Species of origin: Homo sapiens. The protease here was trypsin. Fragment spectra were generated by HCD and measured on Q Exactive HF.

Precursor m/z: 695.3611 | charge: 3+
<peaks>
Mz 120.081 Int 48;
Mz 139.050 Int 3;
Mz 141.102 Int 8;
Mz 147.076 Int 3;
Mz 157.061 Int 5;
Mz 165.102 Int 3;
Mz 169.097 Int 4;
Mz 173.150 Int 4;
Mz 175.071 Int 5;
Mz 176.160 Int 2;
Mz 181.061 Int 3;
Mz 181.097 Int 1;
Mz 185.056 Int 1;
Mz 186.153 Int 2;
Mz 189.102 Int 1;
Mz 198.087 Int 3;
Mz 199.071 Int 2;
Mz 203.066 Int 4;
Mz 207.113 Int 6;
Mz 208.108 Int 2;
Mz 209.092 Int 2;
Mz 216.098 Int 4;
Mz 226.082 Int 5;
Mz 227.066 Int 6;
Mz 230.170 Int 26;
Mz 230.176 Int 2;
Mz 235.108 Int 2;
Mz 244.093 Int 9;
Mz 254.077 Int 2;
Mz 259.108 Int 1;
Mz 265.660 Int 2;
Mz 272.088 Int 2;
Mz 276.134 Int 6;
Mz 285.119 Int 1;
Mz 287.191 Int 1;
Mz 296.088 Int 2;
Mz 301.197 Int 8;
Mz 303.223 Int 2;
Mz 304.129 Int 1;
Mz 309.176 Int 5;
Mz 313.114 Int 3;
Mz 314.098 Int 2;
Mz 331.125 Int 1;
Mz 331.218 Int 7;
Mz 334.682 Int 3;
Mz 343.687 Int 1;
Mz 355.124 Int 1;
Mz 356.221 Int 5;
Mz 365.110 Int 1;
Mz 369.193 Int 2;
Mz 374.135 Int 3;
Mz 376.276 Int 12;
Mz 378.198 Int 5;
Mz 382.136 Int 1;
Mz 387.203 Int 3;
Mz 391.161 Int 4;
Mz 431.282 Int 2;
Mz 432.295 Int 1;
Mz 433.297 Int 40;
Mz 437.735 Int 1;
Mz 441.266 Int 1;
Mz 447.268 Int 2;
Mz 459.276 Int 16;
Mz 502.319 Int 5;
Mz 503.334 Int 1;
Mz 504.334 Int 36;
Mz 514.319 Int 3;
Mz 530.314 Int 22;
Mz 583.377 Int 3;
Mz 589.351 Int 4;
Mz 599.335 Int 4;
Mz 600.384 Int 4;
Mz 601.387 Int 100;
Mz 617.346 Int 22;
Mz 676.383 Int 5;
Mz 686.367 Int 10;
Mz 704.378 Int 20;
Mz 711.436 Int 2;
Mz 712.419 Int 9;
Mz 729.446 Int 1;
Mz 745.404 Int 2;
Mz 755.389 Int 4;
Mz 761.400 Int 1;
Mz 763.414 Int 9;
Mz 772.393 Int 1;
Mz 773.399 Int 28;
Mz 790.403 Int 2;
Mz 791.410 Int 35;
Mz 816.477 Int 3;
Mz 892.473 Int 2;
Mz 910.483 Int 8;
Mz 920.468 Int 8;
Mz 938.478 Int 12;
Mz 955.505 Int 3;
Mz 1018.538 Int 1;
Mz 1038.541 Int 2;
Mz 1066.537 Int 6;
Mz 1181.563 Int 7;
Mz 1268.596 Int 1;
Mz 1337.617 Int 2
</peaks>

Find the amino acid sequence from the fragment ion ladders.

With a charge of 3+, the precursor at m/z 695.3611 amounts to 2083.061 Da as a neutral molecule.

Reading from the C-terminal end, the y series starts at water plus a proton (19.018):
y1 376.276: +357.258 = K(+229.16)
y2 433.297: +57.021 = G
y3 504.334: +71.037 = A
y4 601.387: +97.053 = P
y5 729.446: +128.059 = Q
y6 816.477: +87.031 = S
y8 1018.538: +202.061 = a gap that fits A + M, or D + S (order open)
The gap from the last y ion to the whole peptide (MH+) is 1065.53, which corresponds to residues left unassigned

The b series is read from the N-terminus and starts from a proton (1.007):
b1 331.218: +330.211 = T with the terminal +229.16
b2 459.276: +128.058 = Q
b3 530.314: +71.038 = A
b4 617.346: +87.032 = S
b5 704.378: +87.032 = S
b6 791.410: +87.032 = S
b7 938.478: +147.068 = F
b8 1066.537: +128.059 = Q
b9 1181.563: +115.026 = D
b10 1268.596: +87.033 = S

Peptide: (tmt)-TQASSSFQDSSQPAGK(tmt) | calculated mass: 2083.059 Da.

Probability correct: 99%
Fragment assignments:
601.387 y4
120.081 imm(F)
433.297 y2
504.334 y3
791.410 b6
773.399 b6-H2O
230.170 tag ion
617.346 b4
530.314 b3
704.378 b5
459.276 b2
938.478 b7
376.276 y1
686.367 b5-H2O
763.414 a6
712.419 y5-NH3
244.093 int QD
301.197 y4(2+)
910.483 a7
141.102 int PA-CO
920.468 b7-H2O
1181.563 b9
331.218 b1
276.134 int FQ
1066.537 b8
207.113 int SF-CO
157.061 int SS-H2O
676.383 a5
175.071 int SS
502.319 a3
391.161 int FQD
216.098 int SQ
169.097 int PA
599.335 b4-H2O
203.066 int DS
589.351 a4
198.087 int SQ-H2O
147.076 int SS-CO
313.114 int QDS-H2O
583.377 y4-H2O
816.477 y6
235.108 int SF
1038.541 a8
431.282 a2
303.223 a1
1337.617 b11-H2O
729.446 y5
331.125 int QDS
185.056 int DS-H2O
441.266 b2-H2O
1018.538 y8
1268.596 b10